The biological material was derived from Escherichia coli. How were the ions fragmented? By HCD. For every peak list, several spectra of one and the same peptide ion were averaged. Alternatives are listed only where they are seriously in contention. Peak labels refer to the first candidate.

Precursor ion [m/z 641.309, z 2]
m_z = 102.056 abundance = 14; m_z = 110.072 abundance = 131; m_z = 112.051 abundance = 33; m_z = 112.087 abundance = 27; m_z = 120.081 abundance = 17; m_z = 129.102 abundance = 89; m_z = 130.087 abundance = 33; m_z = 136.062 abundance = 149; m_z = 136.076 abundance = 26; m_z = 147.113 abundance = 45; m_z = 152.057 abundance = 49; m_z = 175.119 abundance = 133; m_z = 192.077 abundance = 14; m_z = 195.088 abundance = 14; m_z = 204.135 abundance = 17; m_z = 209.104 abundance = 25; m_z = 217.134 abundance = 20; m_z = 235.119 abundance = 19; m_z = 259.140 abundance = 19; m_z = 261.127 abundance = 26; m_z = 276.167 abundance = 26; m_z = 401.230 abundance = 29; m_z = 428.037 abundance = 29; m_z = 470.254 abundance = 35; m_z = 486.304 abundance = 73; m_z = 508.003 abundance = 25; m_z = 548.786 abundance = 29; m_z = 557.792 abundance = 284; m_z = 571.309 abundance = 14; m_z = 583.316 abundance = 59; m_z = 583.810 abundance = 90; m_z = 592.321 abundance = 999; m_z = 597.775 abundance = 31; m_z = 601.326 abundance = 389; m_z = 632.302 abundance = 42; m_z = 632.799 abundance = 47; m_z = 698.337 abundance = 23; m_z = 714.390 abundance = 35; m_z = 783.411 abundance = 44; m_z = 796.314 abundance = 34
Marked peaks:
imm. R-NH3: 112.09
imm. F: 120.08
y1+: 175.12
a2+: 217.13
y2-NH3+: 259.14
y2+: 276.17
b3+: 401.23
b4-H3PO4+: 470.25
y4+: 486.30
y5-NH3+: 583.32
parent-H3PO4++: 592.32
parent-H2O++: 632.30
parent-NH3++: 632.80
b6-H3PO4+: 698.34
y6+: 714.39
y7-H3PO4+: 783.41
b6+: 796.31
Possible identities:
- PFRS[+79.9663]NNPITR - 0.99
Calculated monoisotopic mass: 1280.6027 Da; Explained intensity: 51%; Cleavages seen: 5 of 9; Order taken from the database: P1-R3, P7-I8